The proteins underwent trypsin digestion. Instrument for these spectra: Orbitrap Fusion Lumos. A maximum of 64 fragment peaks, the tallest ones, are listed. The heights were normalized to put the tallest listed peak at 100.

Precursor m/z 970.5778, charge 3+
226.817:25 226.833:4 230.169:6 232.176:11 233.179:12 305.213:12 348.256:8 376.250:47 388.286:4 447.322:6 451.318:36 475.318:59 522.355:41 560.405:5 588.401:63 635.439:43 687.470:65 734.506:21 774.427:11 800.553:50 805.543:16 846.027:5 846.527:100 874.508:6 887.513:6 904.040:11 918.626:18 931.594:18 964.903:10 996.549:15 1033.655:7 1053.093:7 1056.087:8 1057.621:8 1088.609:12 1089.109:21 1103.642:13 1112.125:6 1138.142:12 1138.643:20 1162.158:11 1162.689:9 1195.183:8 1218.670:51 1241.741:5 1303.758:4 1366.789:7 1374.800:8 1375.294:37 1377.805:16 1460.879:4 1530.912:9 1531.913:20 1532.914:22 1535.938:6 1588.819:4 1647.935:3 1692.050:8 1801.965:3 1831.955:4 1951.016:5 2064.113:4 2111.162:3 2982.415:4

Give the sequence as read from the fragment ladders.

Given a precursor m/z of 970.5778 and a charge of 3+, the neutral mass equals 2908.712 Da.

y series from the C-terminal end, starting value H2O + H+ (19.018):
y1 451.318: +432.300 = K(+304.21)
y2 522.355: +71.037 = A
y3 635.439: +113.084 = L/I
y4 734.506: +99.067 = V
y5 805.543: +71.037 = A
y6 918.626: +113.083 = L/I
y7 1033.655: +115.029 = D
y8 1162.689: +129.034 = E
y10 1692.050: +529.361 = a mass that would fit K(+304.21) + P
MH+ minus the last y ion: 1217.67 = unidentified residues

b series (read from the N-terminus; start 1.007, a proton):
b1 376.250: +375.243 = A with the terminal +304.21
b2 475.318: +99.068 = V
b3 588.401: +113.083 = L/I
b4 687.470: +99.069 = V
b5 800.553: +113.083 = L/I
b6 931.594: +131.041 = M
b8 1103.642: +172.048 = a mass that would fit D + G
b9 1218.670: +115.028 = D

Combined: [TMTpro]-AVLVLM{172.048}D{529.361}EDLAVLAK[TMTpro]. These steps give only the mass of each gap. L = Leu or Ile.

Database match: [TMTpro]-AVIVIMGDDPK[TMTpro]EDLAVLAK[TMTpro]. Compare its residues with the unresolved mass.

Gap 172.048 -> GD (172.048)
Gap 529.361 -> PK[TMTpro] (529.355)
The peptide's calculated mass is 2908.713 Da.

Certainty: 99%
Fragment ions: 451.318 (y1), 522.355 (y2), 635.439 (y3), 734.506 (y4), 805.543 (y5), 918.626 (y6), 1033.655 (y7), 1162.689 (y8), 1692.050 (y10), 846.527 (y10 2+), 904.040 (y11 2+), 1112.125 (y15 2+), 376.250 (b1), 475.318 (b2), 588.401 (b3), 687.470 (b4), 800.553 (b5), 931.594 (b6), 1103.642 (b8), 1218.670 (b9), 874.508 (b11 2+), 996.549 (b13 2+), 1053.093 (b14 2+), 1088.609 (b15 2+), 1138.142 (b16 2+), 348.256 (a1), 447.322 (a2), 560.405 (a3), 964.903 (precursor-NH3 3+), 774.427 (internal DPK[TMTpro]E), 887.513 (internal PK[TMTpro]EDL), 305.213 (whole tag), 1089.109 (b15 2+ 13C), 1138.643 (b16 2+ 13C)